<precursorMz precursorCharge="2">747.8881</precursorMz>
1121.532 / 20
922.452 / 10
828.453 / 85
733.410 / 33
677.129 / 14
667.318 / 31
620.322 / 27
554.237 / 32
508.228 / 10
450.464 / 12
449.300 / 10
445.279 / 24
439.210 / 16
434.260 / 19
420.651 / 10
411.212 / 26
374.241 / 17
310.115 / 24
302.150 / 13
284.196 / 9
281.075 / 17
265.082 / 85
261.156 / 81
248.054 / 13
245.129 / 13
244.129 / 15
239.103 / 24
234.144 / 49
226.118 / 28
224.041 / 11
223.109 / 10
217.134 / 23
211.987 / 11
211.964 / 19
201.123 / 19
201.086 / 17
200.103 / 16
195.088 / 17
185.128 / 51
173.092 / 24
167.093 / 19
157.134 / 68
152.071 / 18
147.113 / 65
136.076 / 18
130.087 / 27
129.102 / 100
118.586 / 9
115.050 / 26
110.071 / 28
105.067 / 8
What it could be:
1. PFGHDLPSAQALNK, probability 0.99
Mods: none; Chemical formula: C67H103N19O20; Calculated mass: 1493.7627 Da; Error: -0.7 ppm; Cleavages seen: 10 of 13; Protein match: Glucose-6-phosphate 1-dehydrogenase (zwf, P54547); Position in protein: 150-163; Organism: Bacillus subtilis; Neutral mass: 1493.762 Da; Stretches of unproven order: P1-F2, P7-A9
Fragment annotation:
  129.102 y_1-H2O
  828.453 y_8
  261.156 y_2
  147.113 y_1
  554.237 b_5
  667.318 b_6
  110.071 immonium H
  130.087 y_1-NH3
  411.212 a_4
  310.115 internal-GHD
  445.279 y_4
  217.134 a_2
  1121.532 b_11
  374.241 y_3
  439.210 b_4
  244.129 y_2-NH3
  245.129 b_2
  302.150 b_3
  922.452 b_9

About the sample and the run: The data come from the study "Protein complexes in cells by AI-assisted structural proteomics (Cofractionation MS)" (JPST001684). The sample derives from Bacillus subtilis subsp. subtilis str. 168. The sample: strain: 168. The digestion used trypsin. Acquisition instrument: Q Exactive.